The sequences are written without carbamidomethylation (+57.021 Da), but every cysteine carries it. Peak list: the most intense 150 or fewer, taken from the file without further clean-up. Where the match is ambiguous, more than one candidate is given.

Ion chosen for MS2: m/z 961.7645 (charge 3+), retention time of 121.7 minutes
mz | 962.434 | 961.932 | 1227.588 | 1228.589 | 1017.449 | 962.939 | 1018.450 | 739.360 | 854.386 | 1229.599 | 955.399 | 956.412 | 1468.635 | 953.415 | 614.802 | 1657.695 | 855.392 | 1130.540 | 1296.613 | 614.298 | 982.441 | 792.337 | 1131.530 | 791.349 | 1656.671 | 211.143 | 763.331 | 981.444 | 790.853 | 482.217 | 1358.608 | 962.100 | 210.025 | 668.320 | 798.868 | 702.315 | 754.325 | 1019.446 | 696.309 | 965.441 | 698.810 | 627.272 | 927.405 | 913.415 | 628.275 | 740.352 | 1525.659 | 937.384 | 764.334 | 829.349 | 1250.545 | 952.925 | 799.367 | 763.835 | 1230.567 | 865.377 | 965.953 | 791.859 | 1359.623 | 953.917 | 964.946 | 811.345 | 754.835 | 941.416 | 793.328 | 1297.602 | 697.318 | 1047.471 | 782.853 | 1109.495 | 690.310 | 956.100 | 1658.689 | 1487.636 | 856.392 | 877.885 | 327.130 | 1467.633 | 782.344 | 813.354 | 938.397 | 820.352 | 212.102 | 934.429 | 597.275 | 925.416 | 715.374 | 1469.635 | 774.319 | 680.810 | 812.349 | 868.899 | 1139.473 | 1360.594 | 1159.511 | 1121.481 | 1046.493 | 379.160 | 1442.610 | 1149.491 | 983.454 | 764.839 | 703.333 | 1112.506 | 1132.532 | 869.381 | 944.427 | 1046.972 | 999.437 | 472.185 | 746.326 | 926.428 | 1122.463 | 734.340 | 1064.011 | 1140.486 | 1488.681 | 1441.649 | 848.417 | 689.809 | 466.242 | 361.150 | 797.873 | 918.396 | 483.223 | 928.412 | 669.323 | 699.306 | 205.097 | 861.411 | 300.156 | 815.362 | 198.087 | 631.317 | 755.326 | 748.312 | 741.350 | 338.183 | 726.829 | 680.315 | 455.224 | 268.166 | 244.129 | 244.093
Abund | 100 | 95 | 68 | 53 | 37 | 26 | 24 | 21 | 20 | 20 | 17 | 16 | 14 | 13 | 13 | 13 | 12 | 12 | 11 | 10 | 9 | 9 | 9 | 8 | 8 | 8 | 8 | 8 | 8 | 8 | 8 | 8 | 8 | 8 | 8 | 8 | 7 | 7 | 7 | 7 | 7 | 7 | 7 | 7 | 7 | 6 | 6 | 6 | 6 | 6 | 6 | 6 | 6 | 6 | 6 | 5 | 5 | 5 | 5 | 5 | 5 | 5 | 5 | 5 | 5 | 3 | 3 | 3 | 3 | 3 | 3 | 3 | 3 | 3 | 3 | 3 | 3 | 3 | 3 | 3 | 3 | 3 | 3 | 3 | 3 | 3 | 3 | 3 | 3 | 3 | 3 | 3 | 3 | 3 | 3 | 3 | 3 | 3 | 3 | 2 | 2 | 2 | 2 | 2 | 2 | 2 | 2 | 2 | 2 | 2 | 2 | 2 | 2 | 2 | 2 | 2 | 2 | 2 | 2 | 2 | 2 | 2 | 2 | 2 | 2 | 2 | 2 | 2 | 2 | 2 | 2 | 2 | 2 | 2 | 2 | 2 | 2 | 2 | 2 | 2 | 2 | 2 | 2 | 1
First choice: EGGYTFHYPSKEEMPIYDAAMQYR
Confidence: 99%
Modifications: none
Calculated mass: 2882.2680 Da
Cleavages seen: 15 of 23
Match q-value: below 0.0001
Precursor neutral mass: 2882.272 Da
Order not fixed by the main ion series: E1-G3, Y4-H7, P9-S10, K11-E12, Y23-R24
Fragment matches:
  338.183 y2
  466.242 y3
  597.275 y4
  668.320 y5
  739.360 y6
  854.386 y7
  1017.449 y8
  1130.540 y9
  1227.588 y10
  614.298 y10^2
  1358.608 y11
  964.946 y16^2
  1046.493 y17^2
  244.093 b3
  792.337 b7
  955.399 b8
  1139.473 b10
  698.810 b12^2
  1525.659 b13
  763.331 b13^2
  1656.671 b14
  999.437 y8-H2O
  1112.506 y9-H2O
  1230.567 y20-NH3^2
  774.319 b7-H2O
  937.384 b8-H2O
  1121.481 b10-H2O
  1250.545 b11-NH3
  689.809 b12-H2O^2
  690.310 b12-NH3^2
  754.325 b13-H2O^2
  820.352 b14-NH3^2
  925.416 b16-NH3^2
  764.334 a7
  927.405 a8
  956.100 precursor-NH3^3
  211.143 PI internal
  379.160 GGYT internal
  702.315 PSKEEM internal
  614.802 y10^2+i
  669.323 y5+i
  699.306 b12^2+i
  763.835 b13^2+i
  855.392 y7+i
  856.392 y7+2i
  928.412 a8+i
  965.441 y16^2+i
  1018.450 y8+i
  1019.446 y8+2i
  1228.589 y10+i
  1229.599 y10+2i
  1359.623 y11+i

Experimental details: Proteolysis was carried out with trypsin. The instrument in this experiment was Q Exactive.